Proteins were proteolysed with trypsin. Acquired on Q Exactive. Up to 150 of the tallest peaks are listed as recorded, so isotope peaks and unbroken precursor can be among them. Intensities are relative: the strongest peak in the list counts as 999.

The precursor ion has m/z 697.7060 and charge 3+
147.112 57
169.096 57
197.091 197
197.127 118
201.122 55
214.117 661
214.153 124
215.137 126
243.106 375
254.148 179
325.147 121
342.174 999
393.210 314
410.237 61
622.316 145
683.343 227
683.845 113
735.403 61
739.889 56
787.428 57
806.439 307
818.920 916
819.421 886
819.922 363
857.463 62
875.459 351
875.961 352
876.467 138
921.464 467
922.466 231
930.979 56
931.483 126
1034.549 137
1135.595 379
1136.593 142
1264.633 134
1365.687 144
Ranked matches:
1. VNQIGTLTETLDAIEM[Oxidation]AKK	firm, 99%
Modified residues: oxidation on M16 | Calculated mass: 2090.0929 Da | Error: +1.6 ppm | Share of listed intensity explained: 90% | Bond coverage: 13 of 18 | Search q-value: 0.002 | Order not shown by the fragments: V1-N2, G5-T6, E15-K18
Marked peaks: 147.112: y1 | 622.316: y5 | 735.403: y6 | 806.439: y7 | 921.464: y8 | 1034.549: y9 | 1135.595: y10 | 1264.633: y11 | 1365.687: y12 | 683.343: y12++ | 739.889: y13++ | 818.920: y15++ | 875.459: y16++ | 214.117: b2 | 342.174: b3 | 857.463: y8-CH4SO | 930.979: y17-NH3++ | 197.091: b2-NH3 | 325.147: b3-NH3 | 197.127: int. TL-H2O | 215.137: int. TL | 243.106: int. NQ | 683.845: y12++ M+1 | 819.421: y15++ M+1 | 819.922: y15++ M+2 | 875.961: y16++ M+1 | 876.467: y16++ M+2 | 922.466: y8 M+1 | 1136.593: y10 M+1